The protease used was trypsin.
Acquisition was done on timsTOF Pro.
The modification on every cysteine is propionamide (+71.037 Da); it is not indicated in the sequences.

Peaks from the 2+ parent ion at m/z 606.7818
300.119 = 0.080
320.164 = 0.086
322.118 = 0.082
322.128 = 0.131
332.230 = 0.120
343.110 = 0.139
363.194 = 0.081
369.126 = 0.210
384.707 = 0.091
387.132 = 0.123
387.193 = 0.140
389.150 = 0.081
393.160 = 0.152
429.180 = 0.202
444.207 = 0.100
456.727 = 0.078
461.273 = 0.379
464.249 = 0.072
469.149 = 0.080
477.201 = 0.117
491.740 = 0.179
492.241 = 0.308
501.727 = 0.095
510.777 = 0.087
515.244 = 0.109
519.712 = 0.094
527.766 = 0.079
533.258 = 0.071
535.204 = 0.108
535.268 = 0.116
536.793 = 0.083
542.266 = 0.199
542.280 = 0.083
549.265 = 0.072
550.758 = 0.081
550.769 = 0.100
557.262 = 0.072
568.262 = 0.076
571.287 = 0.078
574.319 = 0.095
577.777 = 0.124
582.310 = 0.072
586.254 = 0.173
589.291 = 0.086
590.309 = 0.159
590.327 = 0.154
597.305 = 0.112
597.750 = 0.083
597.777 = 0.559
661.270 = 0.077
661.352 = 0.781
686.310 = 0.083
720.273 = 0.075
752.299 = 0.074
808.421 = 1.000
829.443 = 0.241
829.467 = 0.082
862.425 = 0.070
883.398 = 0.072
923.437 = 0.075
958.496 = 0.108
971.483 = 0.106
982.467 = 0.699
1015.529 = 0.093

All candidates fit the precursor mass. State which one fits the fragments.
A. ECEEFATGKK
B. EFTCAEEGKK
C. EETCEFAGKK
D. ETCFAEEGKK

Select D (ETCFAEEGKK).

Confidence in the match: 0.99
Ions assigned: 332.230 [y3] | 461.273 [y4] | 590.309 [y5] | 661.352 [y6] | 808.421 [y7] | 982.467 [y8] | 491.740 [y8(2+)] | 542.266 [y9(2+)] | 752.299 [b6] | 533.258 [y9-H2O(2+)] | 387.132 [b3-H2O] | 597.777 [parent-H2O(2+)] | 393.160 [int. CFA] | 444.207 [int. EEGK] | 477.201 [int. FAEE]